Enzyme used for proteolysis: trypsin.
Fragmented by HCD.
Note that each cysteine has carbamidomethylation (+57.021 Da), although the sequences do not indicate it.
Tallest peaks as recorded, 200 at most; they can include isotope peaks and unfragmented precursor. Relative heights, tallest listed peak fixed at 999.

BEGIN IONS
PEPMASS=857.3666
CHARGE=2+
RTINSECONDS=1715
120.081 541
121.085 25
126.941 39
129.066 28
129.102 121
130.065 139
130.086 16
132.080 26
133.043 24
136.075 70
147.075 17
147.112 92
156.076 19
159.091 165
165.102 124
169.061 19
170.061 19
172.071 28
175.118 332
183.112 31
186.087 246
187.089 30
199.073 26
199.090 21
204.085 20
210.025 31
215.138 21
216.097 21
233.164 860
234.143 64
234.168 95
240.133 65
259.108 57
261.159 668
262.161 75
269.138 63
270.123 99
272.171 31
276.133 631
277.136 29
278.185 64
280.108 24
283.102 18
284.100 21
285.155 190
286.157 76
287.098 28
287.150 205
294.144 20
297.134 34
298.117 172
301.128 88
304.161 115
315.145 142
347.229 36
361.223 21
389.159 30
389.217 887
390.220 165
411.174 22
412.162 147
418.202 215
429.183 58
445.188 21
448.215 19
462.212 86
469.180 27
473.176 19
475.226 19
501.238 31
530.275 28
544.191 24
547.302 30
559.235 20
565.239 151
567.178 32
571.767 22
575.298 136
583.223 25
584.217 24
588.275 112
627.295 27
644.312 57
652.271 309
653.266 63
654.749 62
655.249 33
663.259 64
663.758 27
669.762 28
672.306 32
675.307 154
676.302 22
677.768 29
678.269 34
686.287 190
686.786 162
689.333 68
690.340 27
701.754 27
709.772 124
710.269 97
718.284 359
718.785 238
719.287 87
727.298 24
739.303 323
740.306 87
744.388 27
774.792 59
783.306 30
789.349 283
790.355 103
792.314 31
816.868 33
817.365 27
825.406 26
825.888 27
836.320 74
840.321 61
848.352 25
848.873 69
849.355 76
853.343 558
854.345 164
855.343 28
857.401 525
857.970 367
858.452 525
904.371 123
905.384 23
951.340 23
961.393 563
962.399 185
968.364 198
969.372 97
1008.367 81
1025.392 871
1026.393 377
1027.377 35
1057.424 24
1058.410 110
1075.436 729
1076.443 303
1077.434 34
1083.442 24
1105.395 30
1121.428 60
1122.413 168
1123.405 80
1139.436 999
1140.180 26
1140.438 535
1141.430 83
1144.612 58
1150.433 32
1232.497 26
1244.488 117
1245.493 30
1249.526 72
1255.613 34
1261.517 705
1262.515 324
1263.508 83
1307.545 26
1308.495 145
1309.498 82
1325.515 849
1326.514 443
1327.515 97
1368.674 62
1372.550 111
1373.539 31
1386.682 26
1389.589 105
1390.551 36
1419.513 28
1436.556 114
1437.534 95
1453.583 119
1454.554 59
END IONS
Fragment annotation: 120.081 = imm. F | 121.085 = imm. F isotope | 159.091 = imm. W | 172.071 = internal NG | 175.118 = y1 | 233.164 = a2 | 234.168 = a2 isotope | 261.159 = b2 | 262.161 = b2 isotope | 276.133 = internal FQ | 277.136 = internal FQ isotope | 287.098 = internal NGD | 287.150 = internal QW-CO | 301.128 = internal WN | 304.161 = y2 | 315.145 = internal QW | 361.223 = a3 | 389.217 = b3 | 390.220 = b3 isotope | 418.202 = y3 | 462.212 = internal FQW | 473.176 = internal WNGD | 501.238 = y4-CH4SO | 547.302 = a4 | 565.239 = y4 | 575.298 = b4 | 588.275 = y5-CH4SO | 652.271 = y5 | 654.749 = y11-NH3 2+ | 655.249 = y11-NH3 2+ isotope | 663.259 = y11 2+ | 663.758 = y11 2+ isotope | 672.306 = b5-NH3 | 675.307 = y6-CH4SO | 689.333 = b5 | 690.340 = b5 isotope | 718.284 = y12-H2O 2+ | 718.785 = y12-H2O 2+ isotope | 719.287 = y12-H2O 2+ 2nd isotope | 739.303 = y6 | 740.306 = y6 isotope | 789.349 = y7-CH4SO | 790.355 = y7-CH4SO isotope | 792.314 = y13-NH3 2+ | 836.320 = y7-NH3 | 848.352 = precursor-H2O 2+ | 853.343 = y7 | 854.345 = y7 isotope | 855.343 = y7 2nd isotope | 904.371 = y8-CH4SO | 951.340 = y8-NH3 | 961.393 = y9-CH4SO | 962.399 = y9-CH4SO isotope | 968.364 = y8 | 969.372 = y8 isotope | 1008.367 = y9-NH3 | 1025.392 = y9 | 1026.393 = y9 isotope | 1075.436 = y10-CH4SO | 1076.443 = y10-CH4SO isotope | 1121.428 = y10-H2O | 1122.413 = y10-NH3 | 1139.436 = y10 | 1140.438 = y10 isotope | 1261.517 = y11-CH4SO | 1262.515 = y11-CH4SO isotope | 1263.508 = y11-CH4SO 2nd isotope | 1308.495 = y11-NH3 | 1309.498 = y11-NH3 isotope | 1325.515 = y11 | 1326.514 = y11 isotope | 1327.515 = y11 2nd isotope | 1436.556 = y12-NH3 | 1453.583 = y12
Candidate sequences:
1. IFQWNGDNSSM[Oxidation]NER [0.99]
Modified residues: oxidation on M11; Theoretical neutral mass: 1712.7213 Da; Mass error: -1.5 ppm; Bond coverage: 12 of 13; Residues whose order the peaks leave open: I1-F2